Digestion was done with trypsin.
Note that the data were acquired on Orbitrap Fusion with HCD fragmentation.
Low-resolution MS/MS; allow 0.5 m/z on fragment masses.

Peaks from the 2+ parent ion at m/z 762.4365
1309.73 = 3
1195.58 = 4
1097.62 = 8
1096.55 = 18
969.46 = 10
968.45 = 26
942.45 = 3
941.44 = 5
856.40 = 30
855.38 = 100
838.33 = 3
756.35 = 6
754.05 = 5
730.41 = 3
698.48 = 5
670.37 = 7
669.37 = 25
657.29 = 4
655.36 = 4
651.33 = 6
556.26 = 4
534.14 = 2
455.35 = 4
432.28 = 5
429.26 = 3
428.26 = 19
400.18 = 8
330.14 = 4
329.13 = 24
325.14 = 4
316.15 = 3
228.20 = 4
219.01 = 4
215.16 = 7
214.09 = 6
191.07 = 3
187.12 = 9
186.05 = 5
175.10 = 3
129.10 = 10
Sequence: TLNVKIPAGVGNGQR
Match confidence: fairly confident
Modified residues: none
Formula: C65H114N22O20
Monoisotopic mass: 1522.8580 Da
Precursor error: +0.3 ppm
Matched intensity: 77%
Precursor neutral mass: 1522.858 Da
Stretches of unproven order: T1-L2, P7-Q14
Explained peaks:
1309.73 = 3 <y13>
1195.58 = 4 <y12>
1097.62 = 8 <y11+i>
1096.55 = 18 <y11>
969.46 = 10 <y10+i>
968.45 = 26 <y10>
942.45 = 3 <unassigned>
941.44 = 5 <unassigned>
856.40 = 30 <y9+i>
855.38 = 100 <y9>
838.33 = 3 <y9-NH3>
756.35 = 6 <unassigned>
754.05 = 5 <unassigned>
730.41 = 3 <unassigned>
698.48 = 5 <unassigned>
670.37 = 7 <unassigned>
669.37 = 25 <b6>
657.29 = 4 <unassigned>
655.36 = 4 <y13²⁺>
651.33 = 6 <b6-H2O>
556.26 = 4 <b5>
534.14 = 2 <unassigned>
455.35 = 4 <unassigned>
432.28 = 5 <unassigned>
429.26 = 3 <b4+i>
428.26 = 19 <b4>
400.18 = 8 <a4>
330.14 = 4 <unassigned>
329.13 = 24 <b3>
325.14 = 4 <unassigned>
316.15 = 3 <unassigned>
228.20 = 4 <unassigned>
219.01 = 4 <unassigned>
215.16 = 7 <b2>
214.09 = 6 <unassigned>
191.07 = 3 <unassigned>
187.12 = 9 <a2>
186.05 = 5 <unassigned>
175.10 = 3 <y1>
129.10 = 10 <unassigned>